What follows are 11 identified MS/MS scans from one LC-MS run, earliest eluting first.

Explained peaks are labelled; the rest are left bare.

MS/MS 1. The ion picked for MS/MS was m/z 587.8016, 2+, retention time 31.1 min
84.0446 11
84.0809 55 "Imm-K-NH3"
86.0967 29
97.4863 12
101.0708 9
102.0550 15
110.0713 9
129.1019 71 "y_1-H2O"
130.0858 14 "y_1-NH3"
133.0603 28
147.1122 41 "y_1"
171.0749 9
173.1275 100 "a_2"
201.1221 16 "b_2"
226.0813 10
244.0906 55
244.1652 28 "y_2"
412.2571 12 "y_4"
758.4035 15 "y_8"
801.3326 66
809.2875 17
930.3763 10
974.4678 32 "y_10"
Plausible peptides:
1. TVTDSTSAPAPK | 0.90
Modified residues: none | Formula: C49H83N13O20 | Mass error: +0.8 ppm | Explained intensity: 58% | Bonds covered: 5 of 11 | Neutral mass: 1173.589 Da | Order taken from the database: T1-V2, T3-D4, S5-A8, P9-A10

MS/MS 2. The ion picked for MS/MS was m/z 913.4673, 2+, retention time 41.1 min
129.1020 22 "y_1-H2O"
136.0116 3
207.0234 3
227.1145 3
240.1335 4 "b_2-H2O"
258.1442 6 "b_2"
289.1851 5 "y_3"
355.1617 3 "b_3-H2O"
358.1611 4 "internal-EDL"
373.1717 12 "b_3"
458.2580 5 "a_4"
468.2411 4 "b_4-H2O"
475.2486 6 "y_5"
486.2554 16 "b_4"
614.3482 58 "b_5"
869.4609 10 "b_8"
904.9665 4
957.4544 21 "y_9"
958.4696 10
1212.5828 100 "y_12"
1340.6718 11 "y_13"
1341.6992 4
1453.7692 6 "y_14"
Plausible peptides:
1. KEDLKPSAPQQEGEAAK | 0.90
Modified residues: none | Formula: C77H128N22O29 | Mass error: -0.9 ppm | Explained intensity: 91% | Bonds covered: 7 of 16 | Neutral mass: 1824.920 Da | Order taken from the database: K1-E2, P6-A8, P9-E12, G13-E14, A15-K17

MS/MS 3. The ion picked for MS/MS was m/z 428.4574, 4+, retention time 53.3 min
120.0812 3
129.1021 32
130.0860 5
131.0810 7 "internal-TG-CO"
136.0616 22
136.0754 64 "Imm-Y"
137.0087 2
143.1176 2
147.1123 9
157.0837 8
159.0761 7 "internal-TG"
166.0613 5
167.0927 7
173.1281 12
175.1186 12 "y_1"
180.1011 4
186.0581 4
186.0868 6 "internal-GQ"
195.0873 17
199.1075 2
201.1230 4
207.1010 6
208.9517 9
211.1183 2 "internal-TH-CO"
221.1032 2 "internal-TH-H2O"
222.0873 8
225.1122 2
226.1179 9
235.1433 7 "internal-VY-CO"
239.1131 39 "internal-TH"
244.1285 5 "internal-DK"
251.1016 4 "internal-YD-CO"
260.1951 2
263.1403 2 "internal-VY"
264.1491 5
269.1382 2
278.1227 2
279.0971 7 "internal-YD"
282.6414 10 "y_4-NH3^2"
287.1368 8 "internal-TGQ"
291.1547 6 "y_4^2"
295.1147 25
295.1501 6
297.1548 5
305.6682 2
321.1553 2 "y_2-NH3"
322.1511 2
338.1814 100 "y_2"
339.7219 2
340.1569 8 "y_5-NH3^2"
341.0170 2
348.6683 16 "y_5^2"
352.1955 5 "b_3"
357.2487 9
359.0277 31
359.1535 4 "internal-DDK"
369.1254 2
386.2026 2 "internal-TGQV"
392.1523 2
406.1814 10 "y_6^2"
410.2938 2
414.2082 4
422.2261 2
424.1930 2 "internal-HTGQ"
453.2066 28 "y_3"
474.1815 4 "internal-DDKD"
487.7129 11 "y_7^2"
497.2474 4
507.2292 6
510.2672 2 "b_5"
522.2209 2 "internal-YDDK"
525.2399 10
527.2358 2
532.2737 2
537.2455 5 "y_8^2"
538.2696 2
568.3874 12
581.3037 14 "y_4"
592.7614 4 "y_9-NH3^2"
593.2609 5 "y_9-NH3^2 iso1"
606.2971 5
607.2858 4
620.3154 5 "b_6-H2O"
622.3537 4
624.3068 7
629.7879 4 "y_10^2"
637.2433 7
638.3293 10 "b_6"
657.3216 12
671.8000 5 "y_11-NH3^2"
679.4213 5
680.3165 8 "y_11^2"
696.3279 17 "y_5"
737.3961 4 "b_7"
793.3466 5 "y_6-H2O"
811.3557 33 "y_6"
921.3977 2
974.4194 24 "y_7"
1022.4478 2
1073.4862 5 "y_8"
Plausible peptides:
1. ITHTGQVYDDKDYR | 0.99
Modified residues: none | Formula: C74H111N21O26 | Mass error: -0.2 ppm | Explained intensity: 59% | Bonds covered: 11 of 13 | Neutral mass: 1709.800 Da | Order taken from the database: I1-H3

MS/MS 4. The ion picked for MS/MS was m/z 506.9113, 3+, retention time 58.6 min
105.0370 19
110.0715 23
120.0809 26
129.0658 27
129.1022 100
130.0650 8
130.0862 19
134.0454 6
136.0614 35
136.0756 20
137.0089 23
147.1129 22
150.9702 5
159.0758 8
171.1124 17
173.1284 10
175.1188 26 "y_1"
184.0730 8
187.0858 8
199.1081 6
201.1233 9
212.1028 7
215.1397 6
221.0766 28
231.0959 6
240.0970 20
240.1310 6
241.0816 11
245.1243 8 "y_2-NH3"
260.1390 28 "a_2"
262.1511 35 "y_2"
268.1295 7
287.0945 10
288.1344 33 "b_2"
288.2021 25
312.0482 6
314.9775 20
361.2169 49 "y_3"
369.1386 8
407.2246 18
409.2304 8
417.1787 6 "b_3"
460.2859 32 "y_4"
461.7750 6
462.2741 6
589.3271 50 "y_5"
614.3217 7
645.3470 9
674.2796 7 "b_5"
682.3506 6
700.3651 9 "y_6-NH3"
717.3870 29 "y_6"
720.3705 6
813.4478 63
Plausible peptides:
1. TWEEQQQEVVSR | 0.99
Modified residues: none | Formula: C64H99N19O24 | Mass error: +0.7 ppm | Explained intensity: 31% | Bonds covered: 9 of 11 | Neutral mass: 1517.712 Da | Order taken from the database: T1-W2, E4-Q5

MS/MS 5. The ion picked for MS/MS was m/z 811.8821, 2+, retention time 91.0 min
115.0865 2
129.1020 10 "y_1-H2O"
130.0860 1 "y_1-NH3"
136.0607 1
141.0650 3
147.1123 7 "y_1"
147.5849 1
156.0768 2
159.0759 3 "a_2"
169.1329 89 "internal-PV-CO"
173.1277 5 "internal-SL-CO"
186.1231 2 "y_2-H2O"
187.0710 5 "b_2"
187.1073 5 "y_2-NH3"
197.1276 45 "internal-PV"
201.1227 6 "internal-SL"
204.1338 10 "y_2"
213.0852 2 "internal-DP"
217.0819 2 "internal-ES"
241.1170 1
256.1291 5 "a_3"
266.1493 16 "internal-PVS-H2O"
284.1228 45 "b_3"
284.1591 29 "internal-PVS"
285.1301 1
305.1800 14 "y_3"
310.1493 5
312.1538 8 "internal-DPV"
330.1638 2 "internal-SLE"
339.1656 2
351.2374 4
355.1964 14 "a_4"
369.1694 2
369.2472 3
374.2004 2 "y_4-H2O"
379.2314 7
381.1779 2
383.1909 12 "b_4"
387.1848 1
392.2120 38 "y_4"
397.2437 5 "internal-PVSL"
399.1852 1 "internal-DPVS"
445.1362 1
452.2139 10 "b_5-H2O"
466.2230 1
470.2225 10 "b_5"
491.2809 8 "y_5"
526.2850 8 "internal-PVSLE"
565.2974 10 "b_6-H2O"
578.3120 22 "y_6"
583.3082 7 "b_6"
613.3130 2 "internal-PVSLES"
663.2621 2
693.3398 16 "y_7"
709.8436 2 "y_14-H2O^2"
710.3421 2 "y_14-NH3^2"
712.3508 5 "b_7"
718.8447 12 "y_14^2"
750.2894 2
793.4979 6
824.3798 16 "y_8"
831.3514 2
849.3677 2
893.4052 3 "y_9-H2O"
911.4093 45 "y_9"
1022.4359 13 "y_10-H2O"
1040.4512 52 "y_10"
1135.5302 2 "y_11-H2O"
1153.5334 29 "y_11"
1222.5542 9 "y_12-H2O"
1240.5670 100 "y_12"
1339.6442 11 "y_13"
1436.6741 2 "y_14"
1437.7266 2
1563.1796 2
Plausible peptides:
1. ADPVSLESMDSVSTGK | 0.99
Modified residues: none | Formula: C66H111N17O28S | Mass error: -0.5 ppm | Explained intensity: 93% | Bonds covered: 14 of 15 | Protein match: G protein-regulated inducer of neurite outgrowth 1 (GPRIN1, H9FPJ5) | Neutral mass: 1621.750 Da | Order taken from the database: A1-D2

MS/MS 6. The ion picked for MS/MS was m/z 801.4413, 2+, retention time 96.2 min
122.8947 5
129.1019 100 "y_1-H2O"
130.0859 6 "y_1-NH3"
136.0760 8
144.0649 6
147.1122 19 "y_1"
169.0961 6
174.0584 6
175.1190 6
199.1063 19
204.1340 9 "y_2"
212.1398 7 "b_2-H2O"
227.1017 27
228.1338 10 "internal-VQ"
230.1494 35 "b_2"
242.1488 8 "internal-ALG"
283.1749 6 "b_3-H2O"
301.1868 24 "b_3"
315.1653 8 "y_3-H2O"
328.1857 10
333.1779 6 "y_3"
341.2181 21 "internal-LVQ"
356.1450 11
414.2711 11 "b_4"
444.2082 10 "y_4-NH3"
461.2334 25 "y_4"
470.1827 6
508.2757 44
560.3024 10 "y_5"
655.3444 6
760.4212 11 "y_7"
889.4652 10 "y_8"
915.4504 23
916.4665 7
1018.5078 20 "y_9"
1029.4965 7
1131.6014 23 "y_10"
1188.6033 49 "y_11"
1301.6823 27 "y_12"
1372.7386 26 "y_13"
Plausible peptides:
1. TKALGLEESLVQEGK | 0.99
Modified residues: none | Formula: C69H120N18O25 | Mass error: +0.5 ppm | Explained intensity: 71% | Bonds covered: 12 of 14 | Neutral mass: 1600.868 Da | Order taken from the database: T1-K2, S9-L10

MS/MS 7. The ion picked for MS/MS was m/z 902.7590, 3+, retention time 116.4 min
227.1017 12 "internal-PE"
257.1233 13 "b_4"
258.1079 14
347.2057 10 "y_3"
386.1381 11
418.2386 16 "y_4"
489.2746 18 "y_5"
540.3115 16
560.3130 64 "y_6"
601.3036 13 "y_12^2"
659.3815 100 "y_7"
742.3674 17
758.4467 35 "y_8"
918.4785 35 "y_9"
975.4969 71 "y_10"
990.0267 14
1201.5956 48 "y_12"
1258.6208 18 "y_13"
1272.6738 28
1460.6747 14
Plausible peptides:
1. GAGAASSTDSLDTLSNGPEGC[+57.0215]VVAAATAR | 0.90
Modified residues: carbamidomethylation on C21 | Formula: C108H180N34O45S | Mass error: -0.4 ppm | Explained intensity: 80% | Bonds covered: 11 of 28 | Protein match: Neurofilament heavy polypeptide (NEFH, A0A5F7ZGF5) | Neutral mass: 2705.255 Da | Order taken from the database: G1-A4, A5-N16, P18-E19, T27-R29

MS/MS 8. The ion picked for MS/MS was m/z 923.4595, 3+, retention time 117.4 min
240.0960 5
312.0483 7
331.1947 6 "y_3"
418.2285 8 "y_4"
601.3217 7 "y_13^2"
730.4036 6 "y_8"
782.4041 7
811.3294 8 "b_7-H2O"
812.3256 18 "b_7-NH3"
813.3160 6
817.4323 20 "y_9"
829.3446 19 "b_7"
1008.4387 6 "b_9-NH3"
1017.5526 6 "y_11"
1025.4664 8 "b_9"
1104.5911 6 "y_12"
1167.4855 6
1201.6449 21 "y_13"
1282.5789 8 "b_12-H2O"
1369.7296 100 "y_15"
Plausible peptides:
1. QPSWDQSPVSSTVPAPSSLSAAAVSPSK | 0.90
Modified residues: none | Formula: C120H190N32O43 | Mass error: -3.5 ppm | Explained intensity: 88% | Bonds covered: 10 of 27 | Protein match: Reticulon (RTN4, I2CTJ8) | Neutral mass: 2767.357 Da | Order taken from the database: Q1-S7, P8-V9, S10-V13, P14-A15, S18-L19, A21-V24, P26-K28

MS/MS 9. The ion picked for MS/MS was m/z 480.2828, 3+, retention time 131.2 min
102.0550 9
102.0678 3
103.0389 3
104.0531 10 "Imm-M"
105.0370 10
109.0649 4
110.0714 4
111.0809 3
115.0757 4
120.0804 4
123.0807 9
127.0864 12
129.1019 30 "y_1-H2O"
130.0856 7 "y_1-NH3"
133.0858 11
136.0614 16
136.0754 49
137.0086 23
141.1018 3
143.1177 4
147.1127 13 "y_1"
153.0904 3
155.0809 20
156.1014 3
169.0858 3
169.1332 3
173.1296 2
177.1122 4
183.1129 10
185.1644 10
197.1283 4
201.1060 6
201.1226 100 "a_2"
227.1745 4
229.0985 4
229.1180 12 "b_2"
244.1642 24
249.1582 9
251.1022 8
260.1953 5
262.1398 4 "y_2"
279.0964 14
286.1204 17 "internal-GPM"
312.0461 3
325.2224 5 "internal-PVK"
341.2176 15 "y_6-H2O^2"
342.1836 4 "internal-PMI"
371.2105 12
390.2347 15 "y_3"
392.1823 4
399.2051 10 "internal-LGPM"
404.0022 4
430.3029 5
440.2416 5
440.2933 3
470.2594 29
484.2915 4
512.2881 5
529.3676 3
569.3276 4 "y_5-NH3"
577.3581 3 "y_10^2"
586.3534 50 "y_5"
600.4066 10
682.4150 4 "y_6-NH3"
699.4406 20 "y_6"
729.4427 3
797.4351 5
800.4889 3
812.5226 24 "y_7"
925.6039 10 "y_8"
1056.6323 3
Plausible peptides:
1. DLGPMILLPVKDK | 0.99
Modified residues: none | Formula: C66H115N15O18S | Mass error: +0.0 ppm | Explained intensity: 47% | Bonds covered: 9 of 12 | Neutral mass: 1437.827 Da | Order taken from the database: D1-L2, P4-M5, P9-V10
Likely also present: IVQVVTAEAVAVLK (3+, m/z 480.63): y_2 260.1953, y_4 430.3029, y_5 529.3676, y_6 600.4066, y_8 800.4889

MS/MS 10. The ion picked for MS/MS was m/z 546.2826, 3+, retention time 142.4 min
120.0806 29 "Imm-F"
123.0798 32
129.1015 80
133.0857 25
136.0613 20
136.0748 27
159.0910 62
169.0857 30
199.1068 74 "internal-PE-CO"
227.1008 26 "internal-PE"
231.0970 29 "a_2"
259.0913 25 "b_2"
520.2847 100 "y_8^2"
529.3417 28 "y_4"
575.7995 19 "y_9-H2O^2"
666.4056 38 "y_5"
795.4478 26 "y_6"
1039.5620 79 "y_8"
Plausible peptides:
1. EELPEPFEHLLQR | 0.90
Modified residues: none | Formula: C74H113N19O23 | Mass error: +0.2 ppm | Explained intensity: 63% | Bonds covered: 5 of 12 | Neutral mass: 1635.826 Da | Order taken from the database: L3-E5, P6-F7, L10-R13

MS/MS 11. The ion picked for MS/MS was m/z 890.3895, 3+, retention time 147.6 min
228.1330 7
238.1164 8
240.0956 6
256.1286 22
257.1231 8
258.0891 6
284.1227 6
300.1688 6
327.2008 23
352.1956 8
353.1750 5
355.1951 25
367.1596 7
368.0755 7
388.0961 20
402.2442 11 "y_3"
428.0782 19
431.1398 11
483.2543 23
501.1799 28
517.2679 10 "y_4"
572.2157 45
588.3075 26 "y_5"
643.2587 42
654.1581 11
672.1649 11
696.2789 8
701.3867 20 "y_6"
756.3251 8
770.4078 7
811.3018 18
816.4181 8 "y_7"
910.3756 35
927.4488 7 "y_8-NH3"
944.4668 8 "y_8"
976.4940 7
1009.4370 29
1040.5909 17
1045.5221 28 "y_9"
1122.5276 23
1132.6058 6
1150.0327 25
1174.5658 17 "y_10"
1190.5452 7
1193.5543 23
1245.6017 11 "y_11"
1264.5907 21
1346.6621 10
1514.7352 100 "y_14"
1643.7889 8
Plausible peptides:
1. [+42.0106]-MMC[+57.0215]GAPS[+79.9663]AVQPATAETQDIADQVR | 0.90
Modified residues: acetylation on the N-terminus, carbamidomethylation on C3 and phosphorylation on S7 | Formula: C105H174N31O42PS3 | Mass error: +5.0 ppm | Explained intensity: 29% | Bonds covered: 10 of 23 | Protein match: Cystatin-B (CSTB, H9EXJ7) | Neutral mass: 2668.147 Da | Order taken from the database: M1-Q10, P11-T13, Q22-R24

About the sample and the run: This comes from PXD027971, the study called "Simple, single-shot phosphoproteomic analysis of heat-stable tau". The study's record names Macaca mulatta and Rattus norvegicus. Experimental condition: material: dorsolateral prefrontal cortex; time: 7 years of age; age group: young; extract: heat-stable fraction, total lysate (unenriched). Peptides were produced with trypsin as the protease. Which instrument? Q Exactive.